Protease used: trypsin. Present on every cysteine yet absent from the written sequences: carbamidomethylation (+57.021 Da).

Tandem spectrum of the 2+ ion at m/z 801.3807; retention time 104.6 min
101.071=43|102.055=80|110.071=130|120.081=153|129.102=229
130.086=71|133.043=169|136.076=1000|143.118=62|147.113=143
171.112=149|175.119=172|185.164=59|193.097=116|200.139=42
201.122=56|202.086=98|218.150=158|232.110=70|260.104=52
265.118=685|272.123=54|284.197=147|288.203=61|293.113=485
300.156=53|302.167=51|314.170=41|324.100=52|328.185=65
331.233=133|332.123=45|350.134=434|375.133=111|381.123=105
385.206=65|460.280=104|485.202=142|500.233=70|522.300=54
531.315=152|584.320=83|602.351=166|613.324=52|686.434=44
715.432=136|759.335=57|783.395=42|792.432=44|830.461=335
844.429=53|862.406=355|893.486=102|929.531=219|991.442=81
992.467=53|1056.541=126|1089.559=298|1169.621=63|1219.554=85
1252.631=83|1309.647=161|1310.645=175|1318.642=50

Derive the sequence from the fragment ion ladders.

With a charge of 2+, the precursor at m/z 801.3807 amounts to 1600.747 Da as a neutral molecule.

From a start of water plus a proton (19.018), the y ions read from the C-terminal end:
y1 147.113: +128.095 = K
y2 218.150: +71.037 = A
y3 331.233: +113.083 = L/I
y4 460.280: +129.047 = E
y5 531.315: +71.035 = A
y6 602.351: +71.036 = A
y7 715.432: +113.081 = L/I
y8 830.461: +115.029 = D
y9 929.531: +99.070 = V
y10 1089.559: +160.028 = C(+57.02)
y11 1252.631: +163.072 = Y
y12 1309.647: +57.016 = G
MH+ minus the last y ion: 292.11 = tentatively E + Y, order unknown

For the b series, read from the N-terminus and start from a proton (1.007):
b2 293.113: +292.106 = tentatively E + Y, order unknown
b3 350.134: +57.021 = G

Together the steps give [gap 292.106]GYCVDLAAELAK, with each open stretch written as its mass. L is written for L/I.

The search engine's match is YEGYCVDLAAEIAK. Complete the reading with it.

The gap of 292.106 is YE, calculated 292.106.
The peptide's calculated mass is 1600.744 Da.

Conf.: 0.99
Explained peaks: immonium E at 102.06; y1-18 at 129.10; y1-17 at 130.09; immonium C(cam) at 133.04; immonium Y at 136.08; y1 at 147.11; y2-18 at 200.14; y2-17 at 201.12; y2 at 218.15; CV-28 internal at 232.11; CV internal at 260.10; a2 at 265.12; AAE internal at 272.12; b2 at 293.11; DLA internal at 300.16; AEI internal at 314.17; YC internal at 324.10; VDL internal at 328.19; y3 at 331.23; b3-18 at 332.12; b3 at 350.13; CVD internal at 375.13; GYC internal at 381.12; LAAE internal at 385.21; y4 at 460.28; y5 at 531.32; y6 at 602.35; y7 at 715.43; y8 at 830.46; y9 at 929.53; y10 at 1089.56; y11 at 1252.63; y12 at 1309.65; y12 13C at 1310.65